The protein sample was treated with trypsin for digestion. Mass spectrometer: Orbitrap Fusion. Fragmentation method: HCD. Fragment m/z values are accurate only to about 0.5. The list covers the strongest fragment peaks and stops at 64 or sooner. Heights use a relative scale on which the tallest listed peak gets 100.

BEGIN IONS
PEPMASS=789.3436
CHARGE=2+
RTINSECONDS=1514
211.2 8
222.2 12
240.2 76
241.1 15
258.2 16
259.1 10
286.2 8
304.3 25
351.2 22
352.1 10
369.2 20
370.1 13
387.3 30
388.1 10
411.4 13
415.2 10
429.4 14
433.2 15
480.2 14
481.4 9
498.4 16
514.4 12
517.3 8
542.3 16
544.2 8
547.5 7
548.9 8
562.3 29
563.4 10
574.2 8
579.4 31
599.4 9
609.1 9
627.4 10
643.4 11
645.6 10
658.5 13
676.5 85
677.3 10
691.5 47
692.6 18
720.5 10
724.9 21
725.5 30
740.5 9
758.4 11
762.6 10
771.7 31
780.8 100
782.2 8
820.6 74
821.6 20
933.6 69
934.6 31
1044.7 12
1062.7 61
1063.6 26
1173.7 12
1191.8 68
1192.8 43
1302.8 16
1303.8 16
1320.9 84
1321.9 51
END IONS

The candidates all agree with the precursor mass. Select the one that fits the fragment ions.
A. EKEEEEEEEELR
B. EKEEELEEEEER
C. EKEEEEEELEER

Pick B, EKEEELEEEEER.

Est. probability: 0.99
Matched peaks:
240.2: b(2)-H2O
258.2: b(2)
286.2: y(2)-H2O
304.3: y(2)
369.2: b(3)-H2O
387.3: b(3)
388.1: b(3)+i
433.2: y(3)
498.4: b(4)-H2O
544.2: y(4)-H2O
562.3: y(4)
563.4: y(4)+i
627.4: b(5)-H2O
645.6: b(5)
691.5: y(5)
692.6: y(5)+i
740.5: b(6)-H2O
758.4: b(6)
780.8: prec-H2O(2+)
820.6: y(6)
821.6: y(6)+i
933.6: y(7)
934.6: y(7)+i
1044.7: y(8)-H2O
1062.7: y(8)
1063.6: y(8)+i
1173.7: y(9)-H2O
1191.8: y(9)
1192.8: y(9)+i
1302.8: y(10)-H2O
1303.8: y(10)-H2O+i
1320.9: y(10)
1321.9: y(10)+i